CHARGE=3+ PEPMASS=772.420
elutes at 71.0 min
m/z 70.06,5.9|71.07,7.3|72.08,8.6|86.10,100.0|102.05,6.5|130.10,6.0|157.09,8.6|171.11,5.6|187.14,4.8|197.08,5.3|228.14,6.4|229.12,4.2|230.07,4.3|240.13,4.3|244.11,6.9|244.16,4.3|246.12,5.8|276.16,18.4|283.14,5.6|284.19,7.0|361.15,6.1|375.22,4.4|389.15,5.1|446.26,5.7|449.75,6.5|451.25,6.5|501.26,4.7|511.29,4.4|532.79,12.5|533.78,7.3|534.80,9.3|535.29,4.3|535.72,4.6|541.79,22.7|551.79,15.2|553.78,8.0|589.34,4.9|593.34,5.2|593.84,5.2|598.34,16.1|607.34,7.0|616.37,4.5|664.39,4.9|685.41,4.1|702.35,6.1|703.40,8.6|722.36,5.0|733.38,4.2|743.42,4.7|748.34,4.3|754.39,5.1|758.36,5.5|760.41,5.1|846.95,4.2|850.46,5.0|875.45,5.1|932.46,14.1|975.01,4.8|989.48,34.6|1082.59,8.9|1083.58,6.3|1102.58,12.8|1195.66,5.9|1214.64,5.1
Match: LAEISGK[Carbamyl]GVTTIIGGGDSVAAVEK
P(correct): 0.25
Lower-ranked matches: [Carbamyl]-LAEISGKGVTTIIGGGDSVAAVEK (confidence 0.10)
Neutral mass: 2314.238 Da
What each peak is for the first candidate: 86.10 immonium L/I, 989.48 y11, 541.79 b11-H2O++, 276.16 y2, 598.34 b12-H2O++, 551.79 y12++, 932.46 y10, 1102.58 y12, 1082.59 b11-H2O, 703.40 y7, 72.08 immonium V, 607.34 b12++, 449.75 b9++, 102.05 immonium E, 228.14 int. IGG, 1083.58 b11-NH3, 1195.66 b12-H2O, 446.26 y4, 171.11 int. IG, 875.45 y9, 850.46 b18++, 616.37 y6, 375.22 y3

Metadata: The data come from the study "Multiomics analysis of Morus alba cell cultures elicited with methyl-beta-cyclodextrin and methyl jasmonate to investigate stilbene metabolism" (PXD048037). The biological material was derived from Morus alba. The sample: material: suspension culture cells; extract: total protein, phenol extraction, tryptic digest. The peptides result from digestion with trypsin. Setup: 6550 iFunnel Q-TOF LC/MS, CID.